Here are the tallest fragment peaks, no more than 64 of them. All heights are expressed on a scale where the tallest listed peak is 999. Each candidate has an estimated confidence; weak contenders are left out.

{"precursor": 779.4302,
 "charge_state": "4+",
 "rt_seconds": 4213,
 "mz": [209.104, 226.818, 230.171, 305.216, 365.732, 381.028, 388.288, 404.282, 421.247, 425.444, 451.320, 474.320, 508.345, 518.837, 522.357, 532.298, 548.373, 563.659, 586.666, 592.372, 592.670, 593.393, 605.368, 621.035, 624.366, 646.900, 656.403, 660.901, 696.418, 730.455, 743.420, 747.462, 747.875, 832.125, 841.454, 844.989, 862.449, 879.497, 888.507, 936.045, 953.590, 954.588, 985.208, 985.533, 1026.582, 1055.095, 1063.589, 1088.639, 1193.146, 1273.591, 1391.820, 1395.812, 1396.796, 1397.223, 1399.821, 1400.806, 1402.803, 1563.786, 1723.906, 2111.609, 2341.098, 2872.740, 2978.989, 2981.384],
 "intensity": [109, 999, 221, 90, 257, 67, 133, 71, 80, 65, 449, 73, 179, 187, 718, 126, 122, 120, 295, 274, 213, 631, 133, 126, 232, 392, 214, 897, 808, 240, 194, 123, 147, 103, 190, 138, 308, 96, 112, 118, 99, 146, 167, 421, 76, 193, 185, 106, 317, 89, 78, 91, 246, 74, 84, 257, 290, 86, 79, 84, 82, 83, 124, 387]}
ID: (tmtpro)-GK(tmtpro)LEFHAPAESIYGFEHAAK(tmtpro) (confidence 0.90)
Modified residues: a TMTpro tag on the N-terminus, a TMTpro tag on K2 and a TMTpro tag on K20
Elemental formula: C126[13C]21H223N29[15N]6O38
Precursor error: -6.5 ppm
Intensity explained: 51%
Cleavages seen: 12 of 19
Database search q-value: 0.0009
Neutral mass: 3113.692 Da
Order not fixed by the main ion series: G1-E4, P8-E10, I12-Y13, F15-E16
Explained peaks:
- y1, 451.32
- y2, 522.36
- y3, 593.39
- y4, 730.46
- y4++, 365.73
- y7, 1063.59
- y7++, 532.30
- y13, 1723.91
- y13++, 862.45
- b4++, 518.84
- b5++, 592.37
- b6++, 660.90
- b7, 1391.82
- b7++, 696.42
- b10++, 844.99
- b10+++, 563.66
- b11++, 888.51
- b11+++, 592.67
- b13++, 1026.58
- b14++, 1055.10
- b16++, 1193.15
- b17+++, 841.45
- y5-H2O++, 421.25
- b11-H2O++, 879.50
- b12-H2O++, 936.05
- int(HA), 209.10
- tag ion, 305.22

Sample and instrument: In terms of species, the sample is from Bdellovibrio bacteriovorus HD100. Recorded for this sample: strain: HD100 and K-12 MG1655; material: cell pellet; genotype: wild type; medium: Ca/HEPES buffer. enzyme=trypsin. Spectra were acquired on Orbitrap Fusion Lumos.